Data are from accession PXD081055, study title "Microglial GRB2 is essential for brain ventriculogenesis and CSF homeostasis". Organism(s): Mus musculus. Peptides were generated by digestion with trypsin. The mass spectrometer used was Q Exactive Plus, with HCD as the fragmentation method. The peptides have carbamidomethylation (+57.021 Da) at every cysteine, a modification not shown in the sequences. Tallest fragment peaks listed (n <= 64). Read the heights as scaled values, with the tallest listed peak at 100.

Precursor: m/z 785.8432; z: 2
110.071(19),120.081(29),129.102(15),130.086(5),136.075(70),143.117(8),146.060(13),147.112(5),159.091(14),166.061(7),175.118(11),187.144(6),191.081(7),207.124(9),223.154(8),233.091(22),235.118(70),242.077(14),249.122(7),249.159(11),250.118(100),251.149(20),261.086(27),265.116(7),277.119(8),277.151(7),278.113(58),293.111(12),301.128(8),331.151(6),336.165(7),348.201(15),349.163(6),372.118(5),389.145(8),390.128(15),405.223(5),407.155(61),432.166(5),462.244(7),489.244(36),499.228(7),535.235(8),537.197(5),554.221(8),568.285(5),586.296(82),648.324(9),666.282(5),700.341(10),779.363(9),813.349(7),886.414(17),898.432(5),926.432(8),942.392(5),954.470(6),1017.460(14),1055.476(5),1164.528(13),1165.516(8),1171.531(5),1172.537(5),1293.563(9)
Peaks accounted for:
- 110.071: imm H
- 120.081: imm F
- 136.075: imm Y
- 159.091: imm W
- 207.124: int. PH-CO
- 223.154: int. HL-CO
- 235.118: int. PH
- 249.122: int. EF-CO
- 250.118: a(2)+
- 251.149: int. HL
- 261.086: b(2)-NH3+
- 265.116: int. YE-CO
- 277.119: int. EF
- 278.113: b(2)+
- 293.111: int. YE
- 301.128: int. WN
- 348.201: int. PHL
- 349.163: int. NPH
- 389.145: b(3)-H2O+
- 390.128: b(3)-NH3+
- 405.223: int. PHLG
- 407.155: b(3)+
- 432.166: int. MWN
- 462.244: int. NPHL
- 489.244: y(4)+
- 537.197: b(4)-NH3+
- 554.221: b(4)+
- 586.296: y(5)+
- 700.341: y(6)+
- 886.414: y(7)+
- 1017.460: y(8)+
- 1164.528: y(9)+
- 1293.563: y(10)+
Peptide: NYEFMWNPHLGY, 99%
Modified residues: none; Calculated monoisotopic mass: 1569.6711 Da; Precursor mass error: +0.5 ppm; Matched intensity: 76%; Species: Mus musculus; Observed mass: 1569.672 Da; Termini: one end was not made by the enzyme; Stretches of unproven order: N1-Y2, H9-Y12